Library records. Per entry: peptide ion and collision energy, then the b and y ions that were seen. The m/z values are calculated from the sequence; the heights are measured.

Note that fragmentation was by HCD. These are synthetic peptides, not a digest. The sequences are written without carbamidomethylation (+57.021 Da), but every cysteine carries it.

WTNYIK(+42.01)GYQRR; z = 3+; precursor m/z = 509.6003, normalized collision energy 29
175.119 , 300 y1
288.134 , 400 b2
340.185 , 700 y5(2+)
425.238 , 1400 y6(2+)
481.780 , 1500 y7(2+)
563.312 , 2600 y8(2+)
620.333 , 9199 y9(2+)
670.857 , 10000 y10(2+)
676.841 , 200 b10(2+)

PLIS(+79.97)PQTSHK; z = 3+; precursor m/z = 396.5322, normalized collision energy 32
147.113 , 2500 y1
186.106 , 200 y3(2+)
211.144 , 8198 b2
236.629 , 300 y4(2+)
284.172 , 5898 y2
324.228 , 600 b3
349.185 , 1600 y6(2+)
371.204 , 4399 y3
472.251 , 10000 y4
491.227 , 500 b4
600.310 , 1500 y5
697.363 , 1801 y6
716.338 , 200 b6

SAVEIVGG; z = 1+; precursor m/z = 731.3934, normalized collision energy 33
159.076 , 900 b2
232.129 , 800 y3
258.145 , 4199 b3
387.187 , 10000 b4
500.271 , 3601 b5
599.340 , 300 b6

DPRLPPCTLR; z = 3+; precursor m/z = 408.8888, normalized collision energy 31
175.119 , 2600 y1
185.098 , 600 b3(2+)
195.129 , 100 y3(2+)
213.087 , 300 b2
241.640 , 600 b4(2+)
288.203 , 1400 y2
290.166 , 2700 b5(2+)
323.671 , 900 y5(2+)
338.692 , 300 b6(2+)
369.188 , 2600 b3
372.197 , 1500 y6(2+)
389.251 , 5200 y3
482.272 , 10000 b4
506.790 , 500 y8(2+)
549.281 , 6299 y4
555.316 , 700 y9(2+)
579.325 , 300 b5
646.334 , 9302 y5
743.387 , 300 y6

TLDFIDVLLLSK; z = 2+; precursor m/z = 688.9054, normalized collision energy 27
147.113 , 300 y1
215.139 , 4399 b2
234.145 , 1300 y2
330.166 , 4399 b3
347.229 , 1000 y3
460.313 , 1300 y4
477.234 , 1300 b4
573.397 , 1000 y5
672.465 , 900 y6
705.345 , 200 b6
787.492 , 4800 y7
804.414 , 200 b7
900.576 , 3601 y8
917.498 , 200 b8
1047.645 , 2700 y9
1162.672 , 10000 y10
1275.756 , 200 y11

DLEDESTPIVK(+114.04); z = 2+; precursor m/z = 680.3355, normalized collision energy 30
229.118 , 3999 b2
261.156 , 10000 y1
358.161 , 1400 b3
360.224 , 7798 y2
473.188 , 900 b4
473.308 , 400 y3
570.361 , 7100 y4
602.230 , 1100 b5
671.409 , 1000 y5
689.262 , 300 b6
758.441 , 900 y6
790.310 , 400 b7
887.483 , 600 y7
1002.510 , 1600 y8
1099.515 , 300 b10
1131.553 , 1300 y9

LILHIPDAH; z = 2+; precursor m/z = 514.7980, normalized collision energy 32
156.077 , 7798 y1
227.114 , 5601 y2
227.175 , 4199 b2
345.172 , 4199 y6(2+)
401.714 , 3899 y7(2+)
439.194 , 10000 y4
458.256 , 1200 y8(2+)
477.318 , 2600 b4
552.278 , 3799 y5
590.402 , 2300 b5
689.337 , 1600 y6
802.421 , 2000 y7

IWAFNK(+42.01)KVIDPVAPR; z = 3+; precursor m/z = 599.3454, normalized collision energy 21
270.169 , 2400 y5(2+)
272.172 , 1300 y2
300.171 , 2500 b2
327.682 , 600 y6(2+)
343.209 , 200 y3
371.208 , 700 b3
384.224 , 200 y7(2+)
442.277 , 200 y4
465.763 , 300 b7(2+)
515.298 , 2700 b8(2+)
539.330 , 4900 y5
571.840 , 900 b9(2+)
629.353 , 2700 b10(2+)
639.880 , 700 y11(2+)
654.357 , 2800 y6
713.414 , 2700 y12(2+)
748.933 , 10000 y13(2+)
767.441 , 1801 y7
841.972 , 2200 y14(2+)
930.520 , 600 b7
1029.588 , 1300 b8
1257.699 , 800 b10

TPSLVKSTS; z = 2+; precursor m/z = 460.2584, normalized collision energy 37
106.050 , 5498 y1
199.108 , 7002 b2
207.098 , 1899 y2
286.140 , 1600 b3
294.130 , 400 y3
357.213 , 700 b7(2+)
399.224 , 1200 b4
409.735 , 7598 y8(2+)
422.225 , 10000 y4
498.292 , 800 b5
521.293 , 6299 y5
634.377 , 3201 y6
721.409 , 8301 y7
818.462 , 700 y8

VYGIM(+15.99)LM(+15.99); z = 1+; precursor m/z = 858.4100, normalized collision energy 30
166.053 , 2100 y1
263.139 , 1200 b2
279.137 , 4099 y2
320.160 , 5801 b3
426.173 , 10000 y3
433.245 , 1899 b4
580.280 , 2000 b5
596.278 , 1400 y5

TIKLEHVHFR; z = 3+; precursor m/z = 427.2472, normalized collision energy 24
175.119 , 1200 y1
215.139 , 900 b2
230.127 , 500 y3(2+)
279.661 , 600 y4(2+)
322.187 , 500 y2
348.190 , 700 y5(2+)
361.713 , 500 b6(2+)
411.248 , 100 b7(2+)
412.712 , 300 y6(2+)
456.318 , 100 b4
459.246 , 1899 y3
469.254 , 2100 y7(2+)
533.301 , 10000 y8(2+)
558.315 , 700 y4
589.843 , 800 y9(2+)
695.374 , 600 y5
722.420 , 500 b6
824.416 , 500 y6
937.500 , 300 y7

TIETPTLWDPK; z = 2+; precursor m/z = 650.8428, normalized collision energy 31
147.113 , 1300 y1
215.139 , 10000 b2
244.166 , 9600 y2
344.182 , 3000 b3
359.193 , 1600 y3
428.732 , 1500 y7(2+)
445.229 , 1100 b4
479.256 , 300 y8(2+)
542.282 , 800 b5
545.272 , 2000 y4
600.319 , 100 y10(2+)
658.356 , 1100 y5
759.404 , 800 y6
856.456 , 9902 y7
957.504 , 4299 y8
1086.547 , 9399 y9

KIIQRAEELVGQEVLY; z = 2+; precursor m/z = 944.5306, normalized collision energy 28
182.081 , 200 y1
242.186 , 200 b2
295.165 , 1000 y2
355.270 , 100 b3
394.234 , 200 y3
484.780 , 100 b8(2+)
523.276 , 100 y4
541.322 , 600 b9(2+)
590.856 , 1600 b10(2+)
619.367 , 300 b11(2+)
639.430 , 200 b5
683.396 , 1899 b12(2+)
708.356 , 200 y6
710.467 , 200 b6
747.917 , 10000 b13(2+)
797.452 , 8101 b14(2+)
807.425 , 200 y7
839.510 , 500 b7
853.994 , 3899 b15(2+)
968.552 , 800 b8
1081.636 , 1200 b9
1180.705 , 2500 b10
1237.726 , 400 b11
1365.785 , 300 b12
1494.828 , 300 b13